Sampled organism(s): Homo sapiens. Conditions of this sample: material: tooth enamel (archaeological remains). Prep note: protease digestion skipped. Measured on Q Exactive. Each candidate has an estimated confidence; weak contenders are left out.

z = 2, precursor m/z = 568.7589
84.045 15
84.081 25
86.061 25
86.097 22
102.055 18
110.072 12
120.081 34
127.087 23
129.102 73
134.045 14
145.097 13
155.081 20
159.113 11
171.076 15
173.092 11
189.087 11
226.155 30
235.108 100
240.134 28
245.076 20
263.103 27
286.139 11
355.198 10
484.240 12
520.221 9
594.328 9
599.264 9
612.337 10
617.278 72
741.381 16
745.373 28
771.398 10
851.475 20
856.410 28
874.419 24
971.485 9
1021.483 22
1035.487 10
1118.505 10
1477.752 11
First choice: DFEKPKEED
Confidence: 99%
Modifications: none
Elemental formula: C49H73N11O20
Calculated monoisotopic mass: 1135.5033 Da
Precursor error: -0.1 ppm
Share of listed intensity explained: 53%
Cleavages seen: 6 of 8
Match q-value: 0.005
Protein match: Enamelin (ENAM, Q9NRM1)
Location: 223-231
Observed mass: 1135.503 Da
Peak identities: 134.05: y1 | 520.22: y4 | 617.28: y5 | 1021.48: y8 | 263.10: b2 | 874.42: b7 | 245.08: y2-H2O | 599.26: y5-H2O | 856.41: b7-H2O | 235.11: a2 | 226.16: internal KP | 355.20: internal EKP | 484.24: internal PKEE | 84.05: imm E-H2O | 84.08: imm K-NH3 | 102.06: imm E | 120.08: imm F